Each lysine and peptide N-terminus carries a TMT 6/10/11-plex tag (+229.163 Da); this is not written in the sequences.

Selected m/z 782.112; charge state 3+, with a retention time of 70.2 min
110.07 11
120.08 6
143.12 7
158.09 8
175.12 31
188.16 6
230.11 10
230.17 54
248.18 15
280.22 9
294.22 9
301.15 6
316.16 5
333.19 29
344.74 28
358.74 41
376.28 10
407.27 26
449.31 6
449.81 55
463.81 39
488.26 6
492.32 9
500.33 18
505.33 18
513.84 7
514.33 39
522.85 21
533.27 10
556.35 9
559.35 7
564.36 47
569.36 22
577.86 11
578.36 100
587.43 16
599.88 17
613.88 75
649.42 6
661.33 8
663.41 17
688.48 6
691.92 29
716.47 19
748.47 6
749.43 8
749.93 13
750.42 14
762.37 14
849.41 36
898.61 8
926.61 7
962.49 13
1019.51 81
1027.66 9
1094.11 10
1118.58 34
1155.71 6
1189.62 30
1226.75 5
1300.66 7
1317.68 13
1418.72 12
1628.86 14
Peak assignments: 175.12: y1 +R, 333.19: y3 +GT, 533.27: y5 +AE, 661.33: y6 +Q, 762.37: y7 +T, 849.41: y8 +S, 962.49: y9 +L, 1019.51: y10 +G, 1118.58: y11 +V, 1189.62: y12 +A, 1317.68: y13 +Q, 1418.72: y14 +T, 1628.86: y16 +PL, 587.43: b1 +K, 294.22: b1²⁺, 716.47: b2 +E, 358.74: b2²⁺, 407.27: b3²⁺ +P, 926.61: b4 +L, 463.81: b4²⁺, 1027.66: b5 +T, 514.33: b5²⁺, 1155.71: b6 +Q, 578.36: b6²⁺, 1226.75: b7 +A, 613.88: b7²⁺, 663.41: b8²⁺ +V, 691.92: b9²⁺ +G, 748.47: b10²⁺ +L, 158.09: y1-NH3, 316.16: y3-NH3, 1300.66: y13-NH3, 505.33: b5-H2O²⁺, 569.36: b6-H2O²⁺, 688.48: a2, 898.61: a4, 230.11: internal-TQ, 301.15: internal-TQA, 230.17: intact tag
Top candidate: KEPLTQAVGLSTQAEGTR [0.99]
PTMs: only the fixed ones
Calculated mass: 2343.3164 Da
Matched intensity: 72%
Protein match: Nucleoporin NUP188 (NUP188, Q5SRE5)
Location: 1628-1645
Neutral mass: 2343.314 Da
Stretches of unproven order: A14-E15, G16-T17

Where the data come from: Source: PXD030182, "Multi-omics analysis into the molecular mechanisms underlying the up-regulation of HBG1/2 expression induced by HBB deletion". Organism of origin: Homo sapiens. Conditions of this sample: strain: HUDEP2; material: cells; mixed conditions: wild type and HBB knockout. Cleavage enzyme: trypsin. Fragmentation was carried out by HCD, with LTQ Orbitrap as the instrument.